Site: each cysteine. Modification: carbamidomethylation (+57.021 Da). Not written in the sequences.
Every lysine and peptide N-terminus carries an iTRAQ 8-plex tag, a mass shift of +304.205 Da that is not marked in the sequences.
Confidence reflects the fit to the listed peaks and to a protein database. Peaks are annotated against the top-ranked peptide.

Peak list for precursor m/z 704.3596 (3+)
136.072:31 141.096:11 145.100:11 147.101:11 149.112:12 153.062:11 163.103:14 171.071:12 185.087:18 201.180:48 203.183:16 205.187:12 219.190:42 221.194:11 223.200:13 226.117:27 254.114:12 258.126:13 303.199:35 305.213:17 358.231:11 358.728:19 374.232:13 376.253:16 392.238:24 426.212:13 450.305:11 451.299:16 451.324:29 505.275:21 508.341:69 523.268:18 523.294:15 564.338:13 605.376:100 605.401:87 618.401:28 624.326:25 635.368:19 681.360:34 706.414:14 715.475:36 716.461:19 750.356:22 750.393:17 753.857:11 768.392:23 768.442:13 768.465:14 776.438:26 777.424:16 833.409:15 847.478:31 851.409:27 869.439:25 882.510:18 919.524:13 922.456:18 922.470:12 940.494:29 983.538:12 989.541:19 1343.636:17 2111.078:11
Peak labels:
451.32: y(1) +K
508.34: y(2) +G
605.40: y(3) +P
303.20: y(3)^2
768.47: y(4) +Y
882.51: y(5) +N
983.54: y(6) +T
392.24: b(1) +S
523.29: b(2) +M
624.33: b(3) +T
681.36: b(4) +G
768.39: b(5) +S
869.44: b(6) +T
940.49: b(7) +A
1343.64: b(11)
505.28: b(2)-H2O
750.39: b(5)-H2O
851.41: b(6)-H2O
922.46: b(7)-H2O
305.21: intact tag
Possible sequences:
#1 SMTGSTASTTNYPGK | 99%
Modifications: only the fixed ones
Chemical formula: C75[13C]14H147N23[15N]2O31S
Calculated monoisotopic mass: 2110.0826 Da
Error: -12.1 ppm
Intensity explained: 39%
Cleavages seen: 13 of 14
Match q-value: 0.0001
Precursor neutral mass: 2110.057 Da
Residues the ladder does not order: S8-T9

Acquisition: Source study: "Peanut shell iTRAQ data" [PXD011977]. Sample from Arachis hypogaea. The sample: run type: fraction series; material: shell; extract: high-pH reversed-phase peptide fraction; itraq channels: mixed treatment conditions. Protein cleavage by trypsin. The measurements were made on TripleTOF 5600.